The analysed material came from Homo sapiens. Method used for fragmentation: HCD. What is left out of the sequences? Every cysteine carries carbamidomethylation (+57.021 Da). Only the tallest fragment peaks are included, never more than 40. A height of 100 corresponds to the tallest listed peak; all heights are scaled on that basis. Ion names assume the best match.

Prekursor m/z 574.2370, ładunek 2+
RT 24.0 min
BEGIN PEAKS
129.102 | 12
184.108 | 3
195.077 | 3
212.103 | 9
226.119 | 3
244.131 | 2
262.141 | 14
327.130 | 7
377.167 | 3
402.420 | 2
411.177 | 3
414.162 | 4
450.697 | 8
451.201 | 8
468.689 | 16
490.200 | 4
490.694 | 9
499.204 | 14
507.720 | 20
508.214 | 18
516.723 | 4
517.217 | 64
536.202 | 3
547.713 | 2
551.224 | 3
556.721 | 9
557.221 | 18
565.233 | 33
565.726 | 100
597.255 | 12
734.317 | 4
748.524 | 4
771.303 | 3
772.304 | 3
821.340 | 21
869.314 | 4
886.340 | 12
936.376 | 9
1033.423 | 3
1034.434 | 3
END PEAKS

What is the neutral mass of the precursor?
1146.459 Da, from (m/z − 1.00728) × 2.

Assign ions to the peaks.
y2 +KD (262.141), y3 +D (377.167), y5 +GY (597.255), y6 +H (734.317), y7 +S (821.340), y7++ (411.177), y8 +D (936.376), y8++ (468.689), y9 +P (1033.423), y9++ (517.217), b2 +NP (212.103), b3 +D (327.130), b4 +S (414.162), b5 +H (551.224), b7 +GY (771.303), b8 +D (886.340), b9++ +K (507.720), y2-H2O (244.131), y9-H2O++ (508.214), b2-NH3 (195.077), b8-NH3 (869.314), b9-NH3++ (499.204), a2 (184.108), prec-H2O++ (565.233), prec-NH3++ (565.726), y9 isotope (1034.434)

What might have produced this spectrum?
NPDSHGYDKD - 99%